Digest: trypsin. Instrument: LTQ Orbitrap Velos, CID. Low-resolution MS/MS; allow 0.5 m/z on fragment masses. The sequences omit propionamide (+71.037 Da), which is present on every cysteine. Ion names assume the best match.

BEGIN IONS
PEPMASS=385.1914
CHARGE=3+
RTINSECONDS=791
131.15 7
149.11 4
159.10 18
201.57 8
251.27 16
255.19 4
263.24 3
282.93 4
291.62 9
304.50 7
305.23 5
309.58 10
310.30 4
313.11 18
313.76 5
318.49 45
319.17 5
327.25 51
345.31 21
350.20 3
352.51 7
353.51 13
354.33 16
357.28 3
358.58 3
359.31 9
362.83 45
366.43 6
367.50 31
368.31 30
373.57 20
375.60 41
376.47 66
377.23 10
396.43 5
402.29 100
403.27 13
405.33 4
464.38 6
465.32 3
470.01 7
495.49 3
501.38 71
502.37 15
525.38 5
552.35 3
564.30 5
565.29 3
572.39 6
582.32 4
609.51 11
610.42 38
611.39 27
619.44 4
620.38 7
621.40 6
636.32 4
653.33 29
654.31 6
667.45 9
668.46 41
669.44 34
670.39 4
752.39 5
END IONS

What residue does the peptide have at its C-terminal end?
Lysine, i.e. K.

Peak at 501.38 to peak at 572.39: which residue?
Gap of 71.01 observed, consistent with residue mass 71.04 for alanine (A).

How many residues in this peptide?
Residue count: 11.

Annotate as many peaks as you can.
m/z 345.31: y(3)+ +PTK
m/z 402.29: y(4)+ +G
m/z 501.38: y(5)+ +V
m/z 251.27: y(5)++
m/z 572.39: y(6)+ +A
m/z 582.32: b(5)+
m/z 291.62: b(5)++
m/z 653.33: b(6)+ +A
m/z 327.25: b(6)++
m/z 752.39: b(7)+ +V
m/z 405.33: b(8)++ +G
m/z 564.30: b(5)-H2O+
m/z 636.32: b(6)-NH3+
m/z 403.27: y(4)+ M+1
m/z 502.37: y(5)+ M+1
m/z 654.31: b(6)+ M+1

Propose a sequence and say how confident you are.
1. SQHNDAVGPTK: confident